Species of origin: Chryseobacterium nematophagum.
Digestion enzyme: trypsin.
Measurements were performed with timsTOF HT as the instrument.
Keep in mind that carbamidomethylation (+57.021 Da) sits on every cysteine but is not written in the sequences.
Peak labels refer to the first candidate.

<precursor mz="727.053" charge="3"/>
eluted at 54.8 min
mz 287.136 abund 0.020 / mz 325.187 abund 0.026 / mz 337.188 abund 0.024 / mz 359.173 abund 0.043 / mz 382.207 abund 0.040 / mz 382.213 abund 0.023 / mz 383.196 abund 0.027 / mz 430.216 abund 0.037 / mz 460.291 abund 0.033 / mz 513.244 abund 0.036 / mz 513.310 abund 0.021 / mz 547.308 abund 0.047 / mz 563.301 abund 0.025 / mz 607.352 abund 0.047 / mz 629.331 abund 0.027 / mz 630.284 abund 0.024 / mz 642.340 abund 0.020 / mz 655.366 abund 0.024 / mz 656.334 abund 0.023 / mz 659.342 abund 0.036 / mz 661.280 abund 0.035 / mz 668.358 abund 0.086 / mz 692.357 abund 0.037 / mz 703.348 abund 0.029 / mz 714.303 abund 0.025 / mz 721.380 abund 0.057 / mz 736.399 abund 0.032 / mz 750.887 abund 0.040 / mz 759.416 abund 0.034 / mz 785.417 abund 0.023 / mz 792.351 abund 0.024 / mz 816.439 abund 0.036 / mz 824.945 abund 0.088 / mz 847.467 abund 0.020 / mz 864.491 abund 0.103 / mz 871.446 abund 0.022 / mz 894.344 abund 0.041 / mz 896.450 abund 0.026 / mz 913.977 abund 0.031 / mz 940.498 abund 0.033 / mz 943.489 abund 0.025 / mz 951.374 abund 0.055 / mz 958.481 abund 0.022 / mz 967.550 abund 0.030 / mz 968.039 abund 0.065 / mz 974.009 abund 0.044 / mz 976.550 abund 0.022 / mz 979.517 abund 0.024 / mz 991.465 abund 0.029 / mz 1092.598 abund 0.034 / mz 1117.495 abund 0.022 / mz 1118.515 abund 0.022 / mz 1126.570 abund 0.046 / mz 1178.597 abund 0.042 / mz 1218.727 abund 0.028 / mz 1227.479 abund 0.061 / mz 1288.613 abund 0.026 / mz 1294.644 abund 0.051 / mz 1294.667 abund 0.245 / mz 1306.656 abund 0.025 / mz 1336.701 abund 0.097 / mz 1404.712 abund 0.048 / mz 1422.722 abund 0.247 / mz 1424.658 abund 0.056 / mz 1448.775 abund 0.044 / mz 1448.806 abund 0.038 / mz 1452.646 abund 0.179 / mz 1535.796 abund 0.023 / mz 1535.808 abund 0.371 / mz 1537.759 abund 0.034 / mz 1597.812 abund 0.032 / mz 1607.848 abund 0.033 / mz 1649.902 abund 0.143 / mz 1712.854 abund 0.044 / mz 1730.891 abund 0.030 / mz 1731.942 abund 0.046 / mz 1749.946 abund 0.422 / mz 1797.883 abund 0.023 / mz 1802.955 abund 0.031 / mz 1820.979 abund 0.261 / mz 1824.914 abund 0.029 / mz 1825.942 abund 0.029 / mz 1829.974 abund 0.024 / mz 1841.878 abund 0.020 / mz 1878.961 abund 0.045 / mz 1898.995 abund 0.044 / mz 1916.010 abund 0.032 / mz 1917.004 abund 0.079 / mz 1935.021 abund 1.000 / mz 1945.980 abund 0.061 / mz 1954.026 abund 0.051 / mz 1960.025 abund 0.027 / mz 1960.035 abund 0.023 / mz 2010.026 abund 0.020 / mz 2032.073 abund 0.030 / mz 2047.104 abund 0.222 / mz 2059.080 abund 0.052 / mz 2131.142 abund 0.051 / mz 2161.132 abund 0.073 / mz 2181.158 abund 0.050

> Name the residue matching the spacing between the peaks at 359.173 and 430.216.
A residue mass of 71.037, that of alanine (A), matches the observed gap of 71.043.

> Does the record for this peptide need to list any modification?
No modification to report.

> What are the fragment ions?
460.291	y4
607.352	y5
736.399	y6
864.491	y7
979.517	y8
1092.598	y9
1294.667	y11
1422.722	y12
1535.808	y13
824.945	y14^2
1749.946	y15
1820.979	y16
1935.021	y17
359.173	b3
430.216	b4
847.467	y7-NH3
1404.712	y12-H2O
703.348	y12-NH3^2
759.416	y13-H2O^2
816.439	y14-NH3^2
1731.942	y15-H2O
1802.955	y16-H2O
1917.004	y17-H2O
513.244	b5-H2O
721.380	prec-NH3^3
287.136	NAT internal

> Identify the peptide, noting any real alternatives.
  MINATILQSDLDKEFSVVR, 99%

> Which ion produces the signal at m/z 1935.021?
m/z 1935.021 is assigned as y17, that is, the last 17 residues (NATILQSDLDKEFSVVR), charge 1+.